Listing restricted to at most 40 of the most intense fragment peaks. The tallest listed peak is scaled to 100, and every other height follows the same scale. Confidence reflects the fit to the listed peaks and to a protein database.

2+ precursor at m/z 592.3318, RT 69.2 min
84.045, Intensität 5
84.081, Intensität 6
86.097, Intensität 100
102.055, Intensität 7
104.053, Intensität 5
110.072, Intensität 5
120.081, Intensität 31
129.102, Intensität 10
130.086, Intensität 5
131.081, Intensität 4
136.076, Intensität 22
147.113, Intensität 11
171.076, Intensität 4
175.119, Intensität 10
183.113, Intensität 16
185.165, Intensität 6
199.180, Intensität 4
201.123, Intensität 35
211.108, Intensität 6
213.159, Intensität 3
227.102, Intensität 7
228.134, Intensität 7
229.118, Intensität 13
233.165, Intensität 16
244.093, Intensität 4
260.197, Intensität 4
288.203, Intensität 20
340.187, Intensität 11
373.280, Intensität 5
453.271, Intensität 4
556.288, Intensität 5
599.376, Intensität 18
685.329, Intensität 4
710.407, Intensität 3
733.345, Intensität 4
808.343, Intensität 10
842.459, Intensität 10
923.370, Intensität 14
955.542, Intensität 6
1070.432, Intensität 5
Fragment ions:
- E-H2O immonium, 84.045
- K-NH3 immonium, 84.081
- L/I immonium, 86.097
- a1, 102.055
- y1-H2O, 129.102
- y1-NH3, 130.086
- y1, 147.113
- int. VI-CO, 185.165
- a2, 201.123
- b2-H2O, 211.108
- int. VI, 213.159
- int. EP, 227.102
- int. IN, 228.134
- b2, 229.118
- int. NE, 244.093
- y2, 260.197
- int. PEL, 340.187
- y3, 373.280
- int. PELL, 453.271
- y5, 599.376
- y6-H2O, 710.407
- y7, 842.459
- y8, 955.542
Shortlist:
1. EVINEPELLK (high, 99%)
Mods: none
Elemental formula: C53H90N12O18
Backbone bonds with an ion: 6 of 9
Order not fixed by the main ion series: E1-V2, N4-E5, P6-E7

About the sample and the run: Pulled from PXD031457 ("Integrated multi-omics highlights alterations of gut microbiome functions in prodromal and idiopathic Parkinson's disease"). Experimental condition: organism: human gut metagenome; material: feces. Digestion protease: trypsin. Mass spectrometer: Q Exactive HF.